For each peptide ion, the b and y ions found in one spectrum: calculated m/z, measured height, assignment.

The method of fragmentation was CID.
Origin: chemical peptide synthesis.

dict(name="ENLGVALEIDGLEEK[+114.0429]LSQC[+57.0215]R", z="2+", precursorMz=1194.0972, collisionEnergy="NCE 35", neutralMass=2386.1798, peak_list=[(335.150,2,"y2"),(357.177,1,"b3"),(414.198,2,"b4"),(463.208,17,"y3"),(513.267,8,"b5"),(550.240,73,"y4"),(584.304,9,"b6"),(663.324,49,"y5"),(667.330,3,"y10(2+)"),(697.388,13,"b7"),(724.844,3,"y11(2+)"),(781.386,8,"y12(2+)"),(826.430,15,"b8"),(845.907,3,"y13(2+)"),(905.462,47,"y6"),(919.481,2,"b16(2+)"),(937.967,6,"y15(2+)"),(939.515,15,"b9"),(962.997,1,"b17(2+)"),(987.502,11,"y16(2+)"),(1016.012,5,"y17(2+)"),(1034.505,46,"y7"),(1054.542,18,"b10"),(1072.554,1,"y18(2+)"),(1107.041,2,"b19(2+)"),(1111.563,6,"b11"),(1129.576,16,"y19(2+)"),(1163.547,55,"y8"),(1224.647,5,"b12"),(1276.631,10,"y9"),(1333.653,100,"y10"),(1353.690,7,"b13"),(1448.680,63,"y11"),(1482.732,9,"b14"),(1561.764,39,"y12"),(1690.807,31,"y13"),(1724.870,6,"b15"),(1803.891,13,"y14"),(1837.954,7,"b16"),(1874.928,13,"y15"),(1924.986,1,"b17")])

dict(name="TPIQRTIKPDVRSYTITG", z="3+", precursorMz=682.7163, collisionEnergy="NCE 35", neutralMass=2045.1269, peak_list=[(312.192,2,"b3"),(391.219,2,"y4"),(405.745,3,"b7(2+)"),(440.250,3,"b4"),(469.793,14,"b8(2+)"),(506.259,1,"y9(2+)"),(518.319,3,"b9(2+)"),(554.282,3,"y5"),(554.785,6,"y10(2+)"),(575.833,9,"b10(2+)"),(596.352,4,"b5"),(618.833,5,"y11(2+)"),(625.367,6,"b11(2+)"),(641.314,2,"y6"),(675.375,2,"y12(2+)"),(697.399,1,"b6"),(703.417,2,"b12(2+)"),(725.899,1,"y13(2+)"),(746.933,1,"b13(2+)"),(797.415,2,"y7"),(803.949,4,"y14(2+)"),(810.483,15,"b7"),(828.465,7,"b14(2+)"),(867.979,5,"y15(2+)"),(878.989,10,"b15(2+)"),(896.484,10,"y8"),(924.521,8,"y16(2+)"),(935.531,100,"b16(2+)"),(938.578,15,"b8"),(973.047,1,"y17(2+)"),(1011.511,2,"y9"),(1035.631,2,"b9"),(1108.563,18,"y10"),(1150.658,5,"b10"),(1236.658,1,"y11")])

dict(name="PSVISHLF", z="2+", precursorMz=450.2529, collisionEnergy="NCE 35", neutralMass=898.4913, peak_list=[(166.086,39,"y1"),(185.092,18,"b2"),(279.170,20,"y2"),(284.160,16,"b3"),(311.171,56,"b6(2+)"),(358.211,6,"y6(2+)"),(367.713,100,"b7(2+)"),(397.245,11,"b4"),(416.229,7,"y3"),(484.277,3,"b5"),(503.261,30,"y4"),(616.345,39,"y5"),(621.336,52,"b6"),(715.414,51,"y6"),(734.420,38,"b7"),(802.446,26,"y7")])

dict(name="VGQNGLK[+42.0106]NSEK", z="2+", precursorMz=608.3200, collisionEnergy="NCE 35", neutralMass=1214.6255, peak_list=[(276.155,6,"y2"),(285.156,20,"b3"),(363.187,27,"y3"),(380.714,3,"y6(2+)"),(399.199,17,"b4"),(409.224,2,"y7(2+)"),(456.220,5,"b5"),(466.246,5,"y8(2+)"),(470.746,2,"b9(2+)"),(477.230,81,"y4"),(530.275,49,"y9(2+)"),(535.267,14,"b10(2+)"),(558.786,59,"y10(2+)"),(569.304,15,"b6"),(647.336,100,"y5"),(739.410,19,"b7"),(760.420,33,"y6"),(817.441,92,"y7"),(853.453,10,"b8"),(931.484,91,"y8"),(940.485,6,"b9"),(1059.543,4,"y9"),(1069.527,21,"b10"),(1116.564,7,"y10")])

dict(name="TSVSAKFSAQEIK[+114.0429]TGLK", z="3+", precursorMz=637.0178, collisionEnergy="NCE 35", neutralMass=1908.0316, peak_list=[(189.087,3,"b2"),(260.197,3,"y2"),(287.663,1,"b6(2+)"),(288.155,3,"b3"),(317.218,7,"y3"),(330.706,1,"y5(2+)"),(375.187,4,"b4"),(387.248,8,"y6(2+)"),(418.266,24,"y4"),(446.225,3,"b5"),(451.769,3,"y7(2+)"),(504.261,6,"b10(2+)"),(515.798,6,"y8(2+)"),(551.317,9,"y9(2+)"),(568.783,20,"b11(2+)"),(574.320,38,"b6"),(594.833,3,"y10(2+)"),(625.325,34,"b12(2+)"),(660.404,43,"y5"),(668.367,4,"y11(2+)"),(721.388,6,"b7"),(732.414,19,"y12(2+)"),(746.394,9,"b13(2+)"),(767.933,24,"y13(2+)"),(773.488,31,"y6"),(796.918,4,"b14(2+)"),(808.420,6,"b8"),(811.449,100,"y14(2+)"),(825.428,5,"b15(2+)"),(860.983,69,"y15(2+)"),(879.457,11,"b9"),(881.970,12,"b16(2+)"),(902.531,26,"y7"),(904.499,16,"y16(2+)"),(1007.516,6,"b10"),(1030.589,4,"y8"),(1136.558,6,"b11"),(1188.658,1,"y10"),(1249.642,5,"b12")])